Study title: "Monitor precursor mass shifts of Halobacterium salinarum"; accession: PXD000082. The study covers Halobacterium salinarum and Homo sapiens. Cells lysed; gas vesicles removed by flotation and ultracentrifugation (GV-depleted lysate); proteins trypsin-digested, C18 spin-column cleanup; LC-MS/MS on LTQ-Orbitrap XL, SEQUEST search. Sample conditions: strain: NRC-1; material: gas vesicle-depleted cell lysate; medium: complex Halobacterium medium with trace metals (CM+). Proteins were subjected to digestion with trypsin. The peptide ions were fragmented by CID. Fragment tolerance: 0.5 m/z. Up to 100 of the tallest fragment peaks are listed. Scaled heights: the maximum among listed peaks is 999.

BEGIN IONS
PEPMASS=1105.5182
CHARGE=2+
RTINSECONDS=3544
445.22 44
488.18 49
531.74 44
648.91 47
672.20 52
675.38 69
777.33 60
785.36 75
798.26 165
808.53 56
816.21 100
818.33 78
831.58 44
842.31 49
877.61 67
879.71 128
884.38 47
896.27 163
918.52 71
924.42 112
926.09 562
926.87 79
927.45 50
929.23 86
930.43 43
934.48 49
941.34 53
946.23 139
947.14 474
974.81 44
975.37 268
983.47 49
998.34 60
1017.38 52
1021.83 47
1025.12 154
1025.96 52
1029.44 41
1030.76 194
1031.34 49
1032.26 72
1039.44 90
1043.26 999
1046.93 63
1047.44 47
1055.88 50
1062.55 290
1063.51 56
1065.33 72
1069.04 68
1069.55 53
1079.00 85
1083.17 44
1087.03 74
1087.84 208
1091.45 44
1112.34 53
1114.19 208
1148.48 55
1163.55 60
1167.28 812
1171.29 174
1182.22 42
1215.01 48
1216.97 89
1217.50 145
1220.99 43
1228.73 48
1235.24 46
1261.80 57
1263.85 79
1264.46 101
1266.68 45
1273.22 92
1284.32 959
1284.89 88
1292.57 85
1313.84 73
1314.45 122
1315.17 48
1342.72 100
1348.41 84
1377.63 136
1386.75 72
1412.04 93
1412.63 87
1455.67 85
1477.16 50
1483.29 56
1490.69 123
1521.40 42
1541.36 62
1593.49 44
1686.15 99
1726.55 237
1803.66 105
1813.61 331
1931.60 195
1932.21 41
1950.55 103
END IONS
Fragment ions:
ion	m/z
y6	798.26
b9	896.27
y7	926.09
b10-H2O	1025.12
b10-H2O 13C	1025.96
y8	1039.44
b10	1043.26
b11	1114.19
y10	1167.28
b12	1171.29
b13	1284.32
y11	1314.45
b14	1412.63
y15	1726.55
b17	1803.66
y16	1813.61
b18	1931.60
Possible identities: {"IVALSPEDAFAGLQEDFQEM": "almost certain"}
PTMs: none
Elemental formula: C98H148N22O34S
Precursor mass error: -1.4 ppm
Backbone bonds with an ion: 10 of 19
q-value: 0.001
Protein's organism: Halobacterium salinarum
Peptide ends: one end was not made by the enzyme
Residues whose order the peaks leave open: I1-L4, P6-A9, E15-F17, E19-M20